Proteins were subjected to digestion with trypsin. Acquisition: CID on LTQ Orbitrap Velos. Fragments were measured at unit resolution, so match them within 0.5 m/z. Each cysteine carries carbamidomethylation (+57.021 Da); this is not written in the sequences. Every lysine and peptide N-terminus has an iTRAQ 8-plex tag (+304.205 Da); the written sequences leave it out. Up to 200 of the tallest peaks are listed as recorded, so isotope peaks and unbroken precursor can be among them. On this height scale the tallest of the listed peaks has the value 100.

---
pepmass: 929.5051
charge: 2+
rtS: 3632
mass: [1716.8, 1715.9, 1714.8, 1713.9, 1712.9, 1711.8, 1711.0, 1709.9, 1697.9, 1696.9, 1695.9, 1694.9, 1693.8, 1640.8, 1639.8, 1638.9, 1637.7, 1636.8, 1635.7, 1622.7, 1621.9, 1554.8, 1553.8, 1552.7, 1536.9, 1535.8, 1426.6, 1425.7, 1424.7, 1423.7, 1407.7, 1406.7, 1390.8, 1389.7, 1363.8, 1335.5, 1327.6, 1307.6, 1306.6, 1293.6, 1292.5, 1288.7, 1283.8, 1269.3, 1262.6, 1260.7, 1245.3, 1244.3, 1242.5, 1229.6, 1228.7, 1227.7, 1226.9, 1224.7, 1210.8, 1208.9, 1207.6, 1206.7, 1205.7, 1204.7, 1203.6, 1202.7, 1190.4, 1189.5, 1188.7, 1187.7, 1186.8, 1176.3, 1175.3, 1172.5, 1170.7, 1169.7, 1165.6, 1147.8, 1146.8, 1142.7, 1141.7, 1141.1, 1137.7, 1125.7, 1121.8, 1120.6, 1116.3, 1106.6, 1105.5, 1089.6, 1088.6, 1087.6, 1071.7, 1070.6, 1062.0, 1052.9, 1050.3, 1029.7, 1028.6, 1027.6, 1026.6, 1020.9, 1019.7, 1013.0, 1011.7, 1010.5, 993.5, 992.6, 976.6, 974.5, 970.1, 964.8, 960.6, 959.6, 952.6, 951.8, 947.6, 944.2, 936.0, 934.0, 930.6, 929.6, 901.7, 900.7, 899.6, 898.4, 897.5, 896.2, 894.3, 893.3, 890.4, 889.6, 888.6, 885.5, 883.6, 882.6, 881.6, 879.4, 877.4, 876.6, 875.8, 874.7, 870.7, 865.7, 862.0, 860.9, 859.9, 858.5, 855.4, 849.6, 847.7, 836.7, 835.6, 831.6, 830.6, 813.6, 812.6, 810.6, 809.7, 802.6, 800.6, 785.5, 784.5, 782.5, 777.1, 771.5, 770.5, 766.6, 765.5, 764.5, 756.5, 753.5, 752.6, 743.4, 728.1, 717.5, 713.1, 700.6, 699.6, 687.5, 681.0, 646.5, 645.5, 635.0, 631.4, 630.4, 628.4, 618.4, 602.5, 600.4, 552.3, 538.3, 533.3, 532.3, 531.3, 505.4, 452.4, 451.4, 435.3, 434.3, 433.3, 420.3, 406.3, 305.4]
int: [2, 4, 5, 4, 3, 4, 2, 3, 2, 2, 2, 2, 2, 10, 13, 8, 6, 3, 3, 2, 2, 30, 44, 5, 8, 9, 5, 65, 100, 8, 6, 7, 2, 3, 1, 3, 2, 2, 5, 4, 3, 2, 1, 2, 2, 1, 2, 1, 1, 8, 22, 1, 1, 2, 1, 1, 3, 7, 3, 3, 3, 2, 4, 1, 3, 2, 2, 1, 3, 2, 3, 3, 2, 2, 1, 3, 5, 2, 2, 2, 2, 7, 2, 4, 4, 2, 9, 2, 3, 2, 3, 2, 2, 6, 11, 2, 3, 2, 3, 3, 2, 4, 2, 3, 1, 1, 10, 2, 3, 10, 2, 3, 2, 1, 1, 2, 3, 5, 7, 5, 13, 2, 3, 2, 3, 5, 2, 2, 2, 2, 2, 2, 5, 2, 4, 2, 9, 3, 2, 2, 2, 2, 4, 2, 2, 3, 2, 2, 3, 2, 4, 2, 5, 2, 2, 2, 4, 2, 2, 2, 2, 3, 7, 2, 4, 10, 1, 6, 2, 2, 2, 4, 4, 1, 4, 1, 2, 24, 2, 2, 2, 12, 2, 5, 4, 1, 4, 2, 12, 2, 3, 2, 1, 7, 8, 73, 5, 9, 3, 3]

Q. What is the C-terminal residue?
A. Lysine, K.

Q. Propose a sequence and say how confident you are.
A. EPVSLEEW(+31.99)TK
Match confidence: fairly high, 90%

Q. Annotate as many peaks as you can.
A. 451.4 = y1 +K, 552.3 = y2 +T, 770.5 = y3 +W(+31.99), 899.6 = y4 +E, 1028.6 = y5 +E, 1141.7 = y6 +L, 1228.7 = y7 +S, 1424.7 = y9 +PV, 434.3 = b1 +E, 531.3 = b2 +P, 630.4 = b3 +V, 717.5 = b4 +S, 830.6 = b5 +L, 959.6 = b6 +E, 1088.6 = b7 +E, 1306.6 = b8 +W(+31.99), 433.3 = y1-H2O, 753.5 = y3-NH3, 881.6 = y4-H2O, 1010.5 = y5-H2O, 812.6 = b5-H2O, 1288.7 = b8-H2O, 1389.7 = b9-H2O, 406.3 = a1, 602.5 = a3, 435.3 = b1 13C, 452.4 = y1 13C, 631.4 = b3 13C, 771.5 = y3 13C, 813.6 = b5-H2O 13C, 831.6 = b5 13C, 882.6 = y4-H2O 13C, 900.7 = y4 13C, 960.6 = b6 13C, 1011.7 = y5-H2O 13C, 1029.7 = y5 13C, 1089.6 = b7 13C, 1142.7 = y6 13C, 1229.6 = y7 13C, 1307.6 = b8 13C, 1390.8 = b9-H2O 13C, 1425.7 = y9 13C

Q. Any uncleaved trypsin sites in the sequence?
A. None present.

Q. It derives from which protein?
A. TBC1 domain family, member 15 (Tbc1d15, F7EZ89, Rattus norvegicus), residues 315 to 324.